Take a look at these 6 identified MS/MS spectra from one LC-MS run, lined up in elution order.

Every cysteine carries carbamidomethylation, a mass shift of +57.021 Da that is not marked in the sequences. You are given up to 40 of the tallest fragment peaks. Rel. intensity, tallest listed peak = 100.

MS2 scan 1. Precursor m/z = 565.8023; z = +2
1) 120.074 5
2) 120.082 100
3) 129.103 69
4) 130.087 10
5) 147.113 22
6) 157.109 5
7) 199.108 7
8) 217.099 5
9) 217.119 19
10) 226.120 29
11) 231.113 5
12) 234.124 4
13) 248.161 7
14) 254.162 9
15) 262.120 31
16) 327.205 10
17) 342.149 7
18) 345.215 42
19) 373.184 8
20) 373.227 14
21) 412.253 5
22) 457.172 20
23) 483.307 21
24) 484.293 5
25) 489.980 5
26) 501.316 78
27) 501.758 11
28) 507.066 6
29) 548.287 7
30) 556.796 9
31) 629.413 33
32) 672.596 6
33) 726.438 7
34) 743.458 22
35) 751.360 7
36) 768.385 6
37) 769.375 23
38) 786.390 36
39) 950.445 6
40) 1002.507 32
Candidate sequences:
- (pyro)-QEFNKRPTK (very strong, 99%)
Calculated monoisotopic mass: 1129.5880 Da
Peak annotations: 147.113 -> y1, 248.161 -> y2, 345.215 -> y3, 501.316 -> y4, 629.413 -> y5, 743.458 -> y6, 786.390 -> b6, 129.103 -> y1-H2O, 130.087 -> y1-NH3, 327.205 -> y3-H2O, 483.307 -> y4-H2O, 484.293 -> y4-NH3, 768.385 -> b6-H2O, 556.796 -> p-H2O²⁺, 199.108 -> int. PT, 234.124 -> int. FN-CO, 254.162 -> int. RP, 262.120 -> int. FN, 120.082 -> Imm-F

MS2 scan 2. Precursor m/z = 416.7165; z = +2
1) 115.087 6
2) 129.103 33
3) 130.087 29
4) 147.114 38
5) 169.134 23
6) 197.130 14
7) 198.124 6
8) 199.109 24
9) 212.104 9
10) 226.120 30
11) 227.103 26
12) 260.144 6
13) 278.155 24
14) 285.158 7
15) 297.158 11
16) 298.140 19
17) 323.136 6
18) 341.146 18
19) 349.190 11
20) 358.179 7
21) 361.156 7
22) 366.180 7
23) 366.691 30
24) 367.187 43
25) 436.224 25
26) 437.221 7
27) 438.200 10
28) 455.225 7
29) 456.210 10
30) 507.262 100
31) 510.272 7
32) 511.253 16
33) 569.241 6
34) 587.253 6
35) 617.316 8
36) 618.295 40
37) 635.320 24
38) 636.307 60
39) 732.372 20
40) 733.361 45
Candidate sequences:
- VPQ(deam)ASAMK (very strong, 99%)
Calculated monoisotopic mass: 831.4160 Da
Peak annotations: 147.114 -> y1, 278.155 -> y2, 349.190 -> y3, 436.224 -> y4, 507.262 -> y5, 636.307 -> y6, 733.361 -> y7, 367.187 -> y7²⁺, 197.130 -> b2, 129.103 -> y1-H2O, 130.087 -> y1-NH3, 260.144 -> y2-H2O, 618.295 -> y6-H2O, 358.179 -> y7-H2O²⁺, 169.134 -> a2, 199.109 -> int. PQ(deam)-CO, 227.103 -> int. PQ(deam), 298.140 -> int. PQ(deam)A, 361.156 -> int. ASAM, 456.210 -> int. PQ(deam)ASA, 587.253 -> int. PQ(deam)ASAM

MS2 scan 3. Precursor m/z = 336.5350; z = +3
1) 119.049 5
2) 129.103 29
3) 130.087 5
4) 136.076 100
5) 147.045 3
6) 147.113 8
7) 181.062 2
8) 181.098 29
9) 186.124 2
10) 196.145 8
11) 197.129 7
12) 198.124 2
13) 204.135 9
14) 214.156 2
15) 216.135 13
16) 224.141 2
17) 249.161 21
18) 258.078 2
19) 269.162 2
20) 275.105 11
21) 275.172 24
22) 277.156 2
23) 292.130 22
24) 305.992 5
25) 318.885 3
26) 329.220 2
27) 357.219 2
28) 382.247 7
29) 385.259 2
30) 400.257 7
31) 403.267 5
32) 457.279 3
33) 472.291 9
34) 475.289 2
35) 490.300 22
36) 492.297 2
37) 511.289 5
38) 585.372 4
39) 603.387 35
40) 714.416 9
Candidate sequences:
- LYQLSKAGK (very strong, 99%)
Calculated monoisotopic mass: 1006.5811 Da
Peak annotations: 147.113 -> y1, 204.135 -> y2, 275.172 -> y3, 403.267 -> y4, 490.300 -> y5, 603.387 -> y6, 277.156 -> b2, 129.103 -> y1-H2O, 130.087 -> y1-NH3, 186.124 -> y2-H2O, 385.259 -> y4-H2O, 472.291 -> y5-H2O, 585.372 -> y6-H2O, 714.416 -> y7-NH3, 357.219 -> y7-H2O²⁺, 249.161 -> a2, 198.124 -> int. SK-H2O, 216.135 -> int. SK, 292.130 -> int. YQ, 329.220 -> int. LSK, 400.257 -> int. LSKA, 457.279 -> int. QLSK, 136.076 -> Imm-Y

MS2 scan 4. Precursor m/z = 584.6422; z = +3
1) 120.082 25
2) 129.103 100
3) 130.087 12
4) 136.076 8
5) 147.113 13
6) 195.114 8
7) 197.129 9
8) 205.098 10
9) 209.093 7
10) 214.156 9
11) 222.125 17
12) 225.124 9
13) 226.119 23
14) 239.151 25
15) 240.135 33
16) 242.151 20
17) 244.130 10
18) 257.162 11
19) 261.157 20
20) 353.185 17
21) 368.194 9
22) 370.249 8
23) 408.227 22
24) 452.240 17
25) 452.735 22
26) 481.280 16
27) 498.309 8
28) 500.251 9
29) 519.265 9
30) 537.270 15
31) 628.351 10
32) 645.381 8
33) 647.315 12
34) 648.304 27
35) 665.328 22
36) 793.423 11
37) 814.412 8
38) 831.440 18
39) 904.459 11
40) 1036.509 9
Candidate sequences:
- KQIQFADQKQEFNK (very strong, 99%)
Calculated monoisotopic mass: 1750.9002 Da
Peak annotations: 147.113 -> y1, 261.157 -> y2, 408.227 -> y3, 537.270 -> y4, 665.328 -> y5, 793.423 -> y6, 1036.509 -> y8, 257.162 -> b2, 370.249 -> b3, 498.309 -> b4, 645.381 -> b5, 831.440 -> b7, 129.103 -> y1-H2O, 130.087 -> y1-NH3, 244.130 -> y2-NH3, 647.315 -> y5-H2O, 648.304 -> y5-NH3, 904.459 -> y7-NH3, 452.240 -> y7-H2O²⁺, 452.735 -> y7-NH3²⁺, 239.151 -> b2-H2O, 240.135 -> b2-NH3, 481.280 -> b4-NH3, 628.351 -> b5-NH3, 814.412 -> b7-NH3, 214.156 -> int. QI-CO, 242.151 -> int. QI, 500.251 -> int. DQKQ, 120.082 -> Imm-F

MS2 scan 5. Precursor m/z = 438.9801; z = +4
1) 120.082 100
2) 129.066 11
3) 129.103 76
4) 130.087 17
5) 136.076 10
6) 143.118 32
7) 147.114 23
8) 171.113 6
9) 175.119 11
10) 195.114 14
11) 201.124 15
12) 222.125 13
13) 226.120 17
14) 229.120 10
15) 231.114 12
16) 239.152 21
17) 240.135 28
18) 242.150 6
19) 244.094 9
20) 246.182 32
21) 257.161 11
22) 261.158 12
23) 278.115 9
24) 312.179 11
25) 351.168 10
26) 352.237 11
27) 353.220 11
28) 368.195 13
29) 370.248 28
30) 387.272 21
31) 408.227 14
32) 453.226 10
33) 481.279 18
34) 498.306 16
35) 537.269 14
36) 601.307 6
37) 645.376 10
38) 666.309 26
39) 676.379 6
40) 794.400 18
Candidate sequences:
- KQIQFADQKQ(deam)EFNK (very strong, 98%)
Calculated monoisotopic mass: 1751.8842 Da
Peak annotations: 147.114 -> y1, 261.158 -> y2, 408.227 -> y3, 537.269 -> y4, 666.309 -> y5, 794.400 -> y6, 257.161 -> b2, 370.248 -> b3, 498.306 -> b4, 645.376 -> b5, 129.103 -> y1-H2O, 130.087 -> y1-NH3, 453.226 -> y7-NH3²⁺, 239.152 -> b2-H2O, 240.135 -> b2-NH3, 352.237 -> b3-H2O, 353.220 -> b3-NH3, 481.279 -> b4-NH3, 242.150 -> int. QI, 244.094 -> int. DQ, 120.082 -> Imm-F

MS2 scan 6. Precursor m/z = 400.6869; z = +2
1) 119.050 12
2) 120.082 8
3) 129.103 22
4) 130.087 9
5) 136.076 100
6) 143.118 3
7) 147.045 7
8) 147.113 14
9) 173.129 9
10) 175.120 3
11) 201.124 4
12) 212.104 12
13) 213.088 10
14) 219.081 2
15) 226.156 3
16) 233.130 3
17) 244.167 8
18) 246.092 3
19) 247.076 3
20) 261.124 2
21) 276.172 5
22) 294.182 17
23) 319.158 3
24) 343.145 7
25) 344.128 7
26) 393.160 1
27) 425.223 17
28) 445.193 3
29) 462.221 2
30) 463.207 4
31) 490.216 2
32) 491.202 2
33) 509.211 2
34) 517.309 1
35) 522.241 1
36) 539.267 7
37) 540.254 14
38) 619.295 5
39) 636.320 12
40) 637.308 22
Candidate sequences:
- YPN(deam)MFK (very strong, 99%)
Calculated monoisotopic mass: 799.3575 Da
Peak annotations: 147.113 -> y1, 294.182 -> y2, 425.223 -> y3, 540.254 -> y4, 637.308 -> y5, 319.158 -> y5²⁺, 261.124 -> b2, 129.103 -> y1-H2O, 130.087 -> y1-NH3, 276.172 -> y2-H2O, 522.241 -> y4-H2O, 233.130 -> a2, 213.088 -> int. PN(deam), 219.081 -> int. N(deam)M-CO, 247.076 -> int. N(deam)M, 344.128 -> int. PN(deam)M, 120.082 -> Imm-F, 136.076 -> Imm-Y

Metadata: Species sampled: Homo sapiens. The protein sample was treated with trypsin for digestion. Fragmentation by HCD.